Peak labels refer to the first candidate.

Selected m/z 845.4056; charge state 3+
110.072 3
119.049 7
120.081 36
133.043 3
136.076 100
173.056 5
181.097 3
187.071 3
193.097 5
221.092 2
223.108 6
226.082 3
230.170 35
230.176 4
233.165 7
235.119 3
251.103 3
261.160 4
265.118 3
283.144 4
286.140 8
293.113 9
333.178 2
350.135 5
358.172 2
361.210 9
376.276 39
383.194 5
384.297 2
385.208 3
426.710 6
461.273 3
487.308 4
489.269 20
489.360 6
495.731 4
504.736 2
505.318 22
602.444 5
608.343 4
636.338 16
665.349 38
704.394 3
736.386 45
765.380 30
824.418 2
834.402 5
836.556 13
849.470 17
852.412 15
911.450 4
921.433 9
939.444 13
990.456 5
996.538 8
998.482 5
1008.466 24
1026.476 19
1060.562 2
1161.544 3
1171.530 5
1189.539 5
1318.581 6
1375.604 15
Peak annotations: y1 +K[TMT6plex] = 376.276, y2 +E = 505.318, y3 +C[Carbamidomethyl] = 665.349, y3++ = 333.178, y4 +A = 736.386, y5 +L = 849.470, y6 +F = 996.538, b1 +[TMT6plex]-M = 361.210, b2 +Q = 489.269, b3 +F = 636.338, b4 +E = 765.380, b5 +S = 852.412, b6 +S = 939.444, b7 +S = 1026.476, b8 +Y = 1189.539, b9 +E = 1318.581, b10 +G = 1375.604, y2-H2O = 487.308, b5-H2O = 834.402, b6-H2O = 921.433, b7-H2O = 1008.466, b8-H2O = 1171.530, a2 = 461.273, a3 = 608.343, a5 = 824.418, a6 = 911.450, a7 = 998.482, a8 = 1161.544, int EG = 187.071, int GY-CO = 193.097, int GY = 221.092, int SY-CO = 223.108, int FL-CO = 233.165, int SY = 251.103, int FL = 261.160, int YE-CO = 265.118, int YE = 293.113, int YEG = 350.135, Imm-F = 120.081, Imm-C(cam) = 133.043, Imm-Y = 136.076, intact tag = 230.170
First choice: [TMT6plex]-MQFESSSYEGYFLAC[Carbamidomethyl]EK[TMT6plex]
ID confidence: near certain
Matched intensity: 86%; Bond coverage: 16 of 16; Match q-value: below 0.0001; Protein's organism: Homo sapiens; Precursor neutral mass: 2533.195 Da

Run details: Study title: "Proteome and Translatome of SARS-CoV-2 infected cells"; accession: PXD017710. The sample was sourced from Homo sapiens. Recorded for this sample: run type: fraction series; material: cells; fraction: 4. The enzyme used for digestion was trypsin. MS instrument: Q Exactive HF | fragmentation: HCD.